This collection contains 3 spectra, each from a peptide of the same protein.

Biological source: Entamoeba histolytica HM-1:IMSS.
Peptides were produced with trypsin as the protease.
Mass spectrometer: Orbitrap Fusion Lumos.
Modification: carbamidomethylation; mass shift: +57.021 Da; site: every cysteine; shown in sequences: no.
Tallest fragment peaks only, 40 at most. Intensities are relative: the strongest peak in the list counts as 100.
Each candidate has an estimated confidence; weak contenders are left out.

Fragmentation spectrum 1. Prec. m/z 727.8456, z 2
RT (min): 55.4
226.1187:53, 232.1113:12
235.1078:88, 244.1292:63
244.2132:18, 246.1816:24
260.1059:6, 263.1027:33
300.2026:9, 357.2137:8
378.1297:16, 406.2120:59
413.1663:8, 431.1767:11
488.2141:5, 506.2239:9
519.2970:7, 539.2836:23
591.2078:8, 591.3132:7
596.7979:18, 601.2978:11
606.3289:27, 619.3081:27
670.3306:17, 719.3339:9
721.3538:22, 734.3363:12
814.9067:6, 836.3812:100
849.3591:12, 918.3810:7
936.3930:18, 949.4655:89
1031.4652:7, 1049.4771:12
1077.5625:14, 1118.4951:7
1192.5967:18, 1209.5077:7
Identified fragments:
246.1816	y2 +VK
406.2120	y3 +C
519.2970	y4 +I
606.3289	y5 +S
721.3538	y6 +D
836.3812	y7 +D
949.4655	y8 +I
1077.5625	y9 +K
539.2836	y9^2+
1192.5967	y10 +D
596.7979	y10^2+
670.3306	y11^2+ +F
263.1027	b2 +DF
378.1297	b3 +D
506.2239	b4 +K
619.3081	b5 +I
734.3363	b6 +D
849.3591	b7 +D
936.3930	b8 +S
1049.4771	b9 +I
1209.5077	b10 +C
488.2141	b4-18
601.2978	b5-18
918.3810	b8-18
1031.4652	b9-18
235.1078	a2
591.3132	a5
719.3339	parent-17^2+
232.1113	internal CV-28
244.1292	internal DK
260.1059	internal CV
357.2137	internal DKI
431.1767	internal IDDS
Candidate sequences:
* DFDKIDDSICVK - 99%

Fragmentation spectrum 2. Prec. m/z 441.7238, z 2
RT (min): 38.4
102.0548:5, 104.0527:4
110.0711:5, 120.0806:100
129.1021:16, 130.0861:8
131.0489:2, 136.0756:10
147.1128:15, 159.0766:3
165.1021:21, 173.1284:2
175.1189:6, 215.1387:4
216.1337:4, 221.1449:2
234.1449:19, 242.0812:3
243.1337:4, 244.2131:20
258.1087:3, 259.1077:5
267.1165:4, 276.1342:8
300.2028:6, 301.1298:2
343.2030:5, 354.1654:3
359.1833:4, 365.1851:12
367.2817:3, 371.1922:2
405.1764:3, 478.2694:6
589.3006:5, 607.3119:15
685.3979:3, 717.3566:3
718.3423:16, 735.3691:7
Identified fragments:
147.1128	y1 +K
234.1449	y2 +S
365.1851	y3 +M
478.2694	y4 +I
607.3119	y5 +E
735.3691	y6 +Q
276.1342	b2 +FQ
405.1764	b3 +E
129.1021	y1-18
130.0861	y1-17
216.1337	y2-18
589.3006	y5-18
717.3566	y6-18
718.3423	y6-17
359.1833	y6-18^2+
259.1077	b2-17
215.1387	internal EI-28
243.1337	internal EI
258.1087	internal QE
371.1922	internal QEI
102.0548	imm. E
104.0527	imm. M
120.0806	imm. F
Candidate sequences:
* FQEIMSK - 99%

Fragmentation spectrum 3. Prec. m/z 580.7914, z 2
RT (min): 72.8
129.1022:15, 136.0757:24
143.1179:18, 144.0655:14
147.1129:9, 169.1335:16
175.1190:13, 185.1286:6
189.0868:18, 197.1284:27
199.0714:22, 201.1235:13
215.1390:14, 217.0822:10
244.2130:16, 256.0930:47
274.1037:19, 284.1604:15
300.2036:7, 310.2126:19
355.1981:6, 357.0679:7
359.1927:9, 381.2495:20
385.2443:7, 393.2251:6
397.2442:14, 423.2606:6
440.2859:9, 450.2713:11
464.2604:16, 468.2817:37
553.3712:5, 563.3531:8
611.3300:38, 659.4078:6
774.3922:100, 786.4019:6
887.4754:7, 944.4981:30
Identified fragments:
175.1190	y1 +R
393.2251	y3 +FA
464.2604	y4 +A
611.3300	y5 +F
774.3922	y6 +Y
887.4754	y7 +I
944.4981	y8 +G
217.0822	b2 +DT
274.1037	b3 +G
199.0714	b2-18
256.0930	b3-18
189.0868	a2
136.0757	imm. Y
Candidate sequences:
* DTGIYFAFAR - 99%

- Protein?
  Actin-binding protein, cofilin/tropomyosin family (EHI_186840, C4LVQ1).

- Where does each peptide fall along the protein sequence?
  FQEIMSK (12-18), DTGIYFAFAR (60-69), DFDKIDDSICVK (70-81).

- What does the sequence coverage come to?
  Coverage 20% (29/146 residues).